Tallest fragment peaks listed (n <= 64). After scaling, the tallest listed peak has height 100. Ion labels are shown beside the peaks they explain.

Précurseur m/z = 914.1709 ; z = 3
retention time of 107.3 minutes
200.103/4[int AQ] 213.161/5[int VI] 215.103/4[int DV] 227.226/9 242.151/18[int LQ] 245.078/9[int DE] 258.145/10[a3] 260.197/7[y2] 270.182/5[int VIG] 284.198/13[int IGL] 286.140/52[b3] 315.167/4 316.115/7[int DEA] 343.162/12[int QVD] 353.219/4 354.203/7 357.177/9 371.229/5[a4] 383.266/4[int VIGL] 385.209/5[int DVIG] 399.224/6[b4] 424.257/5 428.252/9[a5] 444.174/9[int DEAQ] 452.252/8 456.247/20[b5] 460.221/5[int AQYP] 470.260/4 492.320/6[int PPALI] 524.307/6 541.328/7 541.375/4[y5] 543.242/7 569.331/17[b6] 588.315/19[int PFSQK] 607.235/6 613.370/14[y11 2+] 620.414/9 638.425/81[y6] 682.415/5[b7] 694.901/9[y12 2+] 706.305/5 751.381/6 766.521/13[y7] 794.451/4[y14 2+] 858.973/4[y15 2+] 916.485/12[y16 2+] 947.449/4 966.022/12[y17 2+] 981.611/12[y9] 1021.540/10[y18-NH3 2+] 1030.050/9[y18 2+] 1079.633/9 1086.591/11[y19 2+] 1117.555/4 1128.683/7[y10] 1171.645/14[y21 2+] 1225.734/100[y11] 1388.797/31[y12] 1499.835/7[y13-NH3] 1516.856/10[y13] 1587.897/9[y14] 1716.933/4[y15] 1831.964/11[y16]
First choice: ADVIGLLQVDEAQYPFSQKPPALIK
Certainty: confident
Other possibilities: none close
Mods: none | Chemical formula: C127H202N30O37 | Theoretical neutral mass: 2739.4847 Da | Precursor error: +2.2 ppm | Bonds covered: 18 of 24 | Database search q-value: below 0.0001 | Order not shown by the fragments: A1-V3, S17-Q18, P21-L23, I24-K25

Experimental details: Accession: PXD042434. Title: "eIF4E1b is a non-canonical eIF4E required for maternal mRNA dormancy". Organism of origin: Danio rerio. Cleavage enzyme: trypsin. Fragmented using HCD.